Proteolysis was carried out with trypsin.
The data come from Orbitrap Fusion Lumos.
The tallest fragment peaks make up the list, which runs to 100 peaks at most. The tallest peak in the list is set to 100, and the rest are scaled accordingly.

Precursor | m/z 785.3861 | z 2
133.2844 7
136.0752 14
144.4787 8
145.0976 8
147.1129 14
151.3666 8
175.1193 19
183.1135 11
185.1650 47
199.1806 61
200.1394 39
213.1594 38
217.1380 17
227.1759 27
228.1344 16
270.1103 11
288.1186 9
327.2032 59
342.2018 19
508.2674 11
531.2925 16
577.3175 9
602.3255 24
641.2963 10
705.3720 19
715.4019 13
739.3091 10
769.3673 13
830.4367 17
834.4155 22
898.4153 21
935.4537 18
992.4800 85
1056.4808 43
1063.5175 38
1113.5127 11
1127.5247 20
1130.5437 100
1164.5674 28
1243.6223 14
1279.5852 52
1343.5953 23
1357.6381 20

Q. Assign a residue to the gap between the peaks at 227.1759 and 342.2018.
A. Taking the difference yields 115.0259, in agreement with aspartate (D), residue mass 115.0269.

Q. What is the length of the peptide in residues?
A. 14 residues long.

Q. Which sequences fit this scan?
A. ILDTAGTEQFTAM[Oxidation]R
Probability: 99%

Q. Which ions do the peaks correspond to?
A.
- 992.4800: y9-CH4SO
- 199.1806: a2
- 1056.4808: y9
- 1063.5175: y10-CH4SO
- 1164.5674: y11-CH4SO
- 227.1759: b2
- 1343.5953: y12
- 834.4155: y7-CH4SO
- 898.4153: y7
- 1127.5247: y10
- 342.2018: b3
- 705.3720: y6-CH4SO
- 175.1193: y1
- 935.4537: y8-CH4SO
- 769.3673: y6
- 270.1103: int. DTA-H2O
- 288.1186: int. DTA

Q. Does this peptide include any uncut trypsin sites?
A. No missed cleavages.

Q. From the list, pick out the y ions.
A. y1, y6, y7, y9, y10 and y12.